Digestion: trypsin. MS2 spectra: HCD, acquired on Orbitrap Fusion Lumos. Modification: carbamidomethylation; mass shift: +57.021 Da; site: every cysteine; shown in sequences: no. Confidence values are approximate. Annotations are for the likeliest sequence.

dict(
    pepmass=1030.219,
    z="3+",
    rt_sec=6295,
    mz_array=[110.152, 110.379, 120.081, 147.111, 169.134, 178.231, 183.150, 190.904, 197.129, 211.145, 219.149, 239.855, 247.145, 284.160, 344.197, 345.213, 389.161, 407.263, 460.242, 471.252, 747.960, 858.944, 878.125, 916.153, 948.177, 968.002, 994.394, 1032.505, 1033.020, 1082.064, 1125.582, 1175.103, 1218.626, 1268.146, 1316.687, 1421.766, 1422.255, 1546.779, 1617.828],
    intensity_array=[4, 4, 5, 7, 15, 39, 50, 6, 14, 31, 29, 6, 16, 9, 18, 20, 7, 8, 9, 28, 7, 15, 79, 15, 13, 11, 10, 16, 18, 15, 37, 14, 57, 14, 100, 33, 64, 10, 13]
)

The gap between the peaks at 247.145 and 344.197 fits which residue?
It works out to 97.052, which fits proline (P) (residue mass 97.053).

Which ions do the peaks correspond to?
y1 at 147.111; y3 at 345.213; y4 at 460.242; y14 at 1546.779; y15 at 1617.828; y16++ at 858.944; y18++ at 968.002; y19++ at 1032.505; y20++ at 1082.064; y21++ at 1125.582; y22++ at 1175.103; y23++ at 1218.626; y24++ at 1268.146; y25++ at 1316.687; y27++ at 1421.766; y27+++ at 948.177; b2 at 247.145; b3 at 344.197; a2 at 219.149; internal-VP-CO at 169.134; internal-PL-CO at 183.150; internal-VP at 197.129; internal-PL at 211.145; internal-PVS at 284.160; imm F at 120.081

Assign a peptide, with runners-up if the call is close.
FVPLPVSVSVEFAVAATDCIAKEVVDPTK, probability 99%